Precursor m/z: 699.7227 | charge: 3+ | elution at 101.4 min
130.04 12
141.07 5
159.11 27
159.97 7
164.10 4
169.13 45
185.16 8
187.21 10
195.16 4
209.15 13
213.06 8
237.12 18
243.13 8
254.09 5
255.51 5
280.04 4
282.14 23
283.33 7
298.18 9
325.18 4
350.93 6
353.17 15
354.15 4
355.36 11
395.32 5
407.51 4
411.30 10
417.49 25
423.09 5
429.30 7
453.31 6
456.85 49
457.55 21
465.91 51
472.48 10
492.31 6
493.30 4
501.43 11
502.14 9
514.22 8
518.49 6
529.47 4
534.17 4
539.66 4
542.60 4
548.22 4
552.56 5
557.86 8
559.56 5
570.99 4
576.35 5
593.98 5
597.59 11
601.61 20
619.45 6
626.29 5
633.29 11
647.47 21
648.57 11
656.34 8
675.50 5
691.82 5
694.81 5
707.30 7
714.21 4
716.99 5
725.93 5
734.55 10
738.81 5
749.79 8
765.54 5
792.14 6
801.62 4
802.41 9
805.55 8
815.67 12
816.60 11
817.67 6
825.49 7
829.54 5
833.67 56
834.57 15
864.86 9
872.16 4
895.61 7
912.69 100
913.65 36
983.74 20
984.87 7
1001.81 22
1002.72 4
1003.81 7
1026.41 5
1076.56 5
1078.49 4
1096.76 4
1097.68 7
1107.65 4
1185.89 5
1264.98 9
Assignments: [(472.48, "y4"), (601.61, "y5"), (815.67, "y7"), (912.69, "y8"), (456.85, "y8^2"), (983.74, "y9"), (1264.98, "y12"), (518.49, "b5"), (647.47, "b6"), (833.67, "b7"), (417.49, "b7^2"), (465.91, "b8^2"), (1001.81, "b9"), (501.43, "b9^2"), (1185.89, "b11"), (237.12, "b2 or y4^2"), (633.29, "y12^2 or b12-H2O^2"), (159.11, "immonium W"), (648.57, "b6 iso1"), (834.57, "b7 iso1"), (913.65, "y8 iso1"), (984.87, "y9 iso1"), (1002.72, "b9 iso1")]
Shortlist:
1. HVPAIEWPALAPDVEAILR (prob. 98%)
Modified residues: none; Calculated mass: 2096.1419 Da

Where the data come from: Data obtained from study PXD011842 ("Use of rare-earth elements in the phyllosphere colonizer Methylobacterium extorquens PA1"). Taxon: Methylorubrum extorquens PA1. Experimental condition: strain: PA1; material: bacterial cells. Cleavage enzyme: trypsin. Instrument used: Orbitrap Fusion. Fragmentation used: HCD. Fragment m/z values are accurate only to about 0.5.